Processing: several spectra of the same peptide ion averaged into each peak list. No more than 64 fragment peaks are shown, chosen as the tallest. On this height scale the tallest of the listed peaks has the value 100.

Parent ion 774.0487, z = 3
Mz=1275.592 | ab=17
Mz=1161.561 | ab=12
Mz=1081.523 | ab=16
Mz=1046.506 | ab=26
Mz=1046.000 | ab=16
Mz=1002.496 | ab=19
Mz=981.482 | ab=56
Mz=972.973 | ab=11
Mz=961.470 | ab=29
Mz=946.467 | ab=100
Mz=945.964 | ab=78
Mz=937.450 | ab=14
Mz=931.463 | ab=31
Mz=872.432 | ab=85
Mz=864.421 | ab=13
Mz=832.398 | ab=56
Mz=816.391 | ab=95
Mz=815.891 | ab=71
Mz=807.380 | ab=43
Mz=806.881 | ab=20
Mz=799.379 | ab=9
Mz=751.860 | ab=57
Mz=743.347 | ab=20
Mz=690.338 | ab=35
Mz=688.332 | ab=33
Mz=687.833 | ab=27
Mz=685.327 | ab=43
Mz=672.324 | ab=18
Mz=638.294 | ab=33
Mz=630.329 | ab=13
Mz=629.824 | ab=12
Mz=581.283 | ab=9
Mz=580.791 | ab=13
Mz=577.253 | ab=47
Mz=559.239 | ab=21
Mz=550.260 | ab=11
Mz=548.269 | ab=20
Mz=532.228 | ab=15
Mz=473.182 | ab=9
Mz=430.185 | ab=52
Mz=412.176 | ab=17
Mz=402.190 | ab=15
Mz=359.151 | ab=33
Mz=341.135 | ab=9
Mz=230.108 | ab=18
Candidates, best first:
* SAAEAFLQQVDSAAVFHNASTR (99%)
Explained intensity: 91%
Ion assignments:
b3	230.108
b4	359.151
a5	402.190
b5-H2O	412.176
b5	430.185
y5	548.269
b6-H2O	559.239
b6	577.253
y11++	580.791
y11++ M+1	581.283
y12++	638.294
b7-H2O	672.324
y6	685.327
y13++	687.833
y13++ M+1	688.332
b7	690.338
y14-NH3++	743.347
y14++	751.860
y15-H2O++	806.881
y15-NH3++	807.380
y15++	815.891
y15++ M+1	816.391
y7	832.398
y16++	872.432
y8	931.463
y17-NH3++	937.450
y17++	945.964
y17++ M+1	946.467
y18-NH3++	972.973
y18++	981.482
y9	1002.496
y19++	1046.000
y19++ M+1	1046.506
y20++	1081.523
y12	1275.592

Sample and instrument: Organism of origin: Zea mays. Fragmentation method: CID.